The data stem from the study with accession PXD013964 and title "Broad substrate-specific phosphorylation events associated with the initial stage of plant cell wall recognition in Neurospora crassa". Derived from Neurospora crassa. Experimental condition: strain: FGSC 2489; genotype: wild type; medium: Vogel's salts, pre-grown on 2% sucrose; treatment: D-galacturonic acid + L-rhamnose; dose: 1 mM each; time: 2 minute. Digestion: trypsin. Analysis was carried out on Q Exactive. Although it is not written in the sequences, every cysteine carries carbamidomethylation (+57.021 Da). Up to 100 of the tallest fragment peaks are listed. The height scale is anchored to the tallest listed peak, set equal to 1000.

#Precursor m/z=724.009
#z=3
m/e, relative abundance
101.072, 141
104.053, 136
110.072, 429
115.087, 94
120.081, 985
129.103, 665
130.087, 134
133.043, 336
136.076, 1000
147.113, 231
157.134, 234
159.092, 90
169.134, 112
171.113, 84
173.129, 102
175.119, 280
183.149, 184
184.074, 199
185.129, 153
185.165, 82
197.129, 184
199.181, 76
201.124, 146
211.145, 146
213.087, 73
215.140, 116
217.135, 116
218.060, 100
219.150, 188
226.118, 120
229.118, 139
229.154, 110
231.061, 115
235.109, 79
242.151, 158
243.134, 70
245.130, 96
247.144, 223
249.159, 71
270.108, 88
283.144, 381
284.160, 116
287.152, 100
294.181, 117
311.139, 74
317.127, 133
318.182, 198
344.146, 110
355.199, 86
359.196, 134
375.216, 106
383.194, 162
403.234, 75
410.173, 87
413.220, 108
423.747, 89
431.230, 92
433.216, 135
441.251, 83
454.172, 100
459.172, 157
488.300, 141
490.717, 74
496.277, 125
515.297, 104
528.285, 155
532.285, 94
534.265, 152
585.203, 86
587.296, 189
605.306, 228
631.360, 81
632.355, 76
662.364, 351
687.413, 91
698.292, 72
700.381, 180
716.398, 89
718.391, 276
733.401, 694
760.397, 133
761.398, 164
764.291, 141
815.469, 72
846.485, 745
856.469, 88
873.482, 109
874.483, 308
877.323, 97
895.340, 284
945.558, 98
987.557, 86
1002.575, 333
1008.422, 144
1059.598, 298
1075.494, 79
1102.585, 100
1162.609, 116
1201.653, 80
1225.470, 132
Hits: {"YFGGHSDMLCGVLAFRPDK": "99%"}
Molecular formula: C97H144N26O27S2 | Calculated monoisotopic mass: 2169.0136 Da | Matched intensity: 47% | Bond coverage: 12 of 18 | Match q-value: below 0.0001 | Source protein: Cystathionine beta-lyase (NCU00522, Q7SCL5) | Protein's organism: Neurospora crassa | Neutral mass: 2169.005 Da | Residues the ladder does not order: Y1-F2, G3-D7, P17-D18
Fragment assignments:
- immonium M, 104.053
- immonium H, 110.072
- immonium F, 120.081
- y1-H2O, 129.103
- y1-NH3, 130.087
- immonium C(cam), 133.043
- immonium Y, 136.076
- y1, 147.113
- a2, 283.144
- b2, 311.139
- int CGV, 317.127
- y3, 359.196
- int AFR, 375.216
- y7²⁺, 423.747
- int LAFR, 488.300
- y4, 515.297
- y5, 662.364
- y6, 733.401
- b7, 764.291
- y7, 846.485
- b8-H2O, 877.323
- b8, 895.340
- y8, 945.558
- y9, 1002.575
- b9, 1008.422
- y10, 1162.609
- b11, 1225.470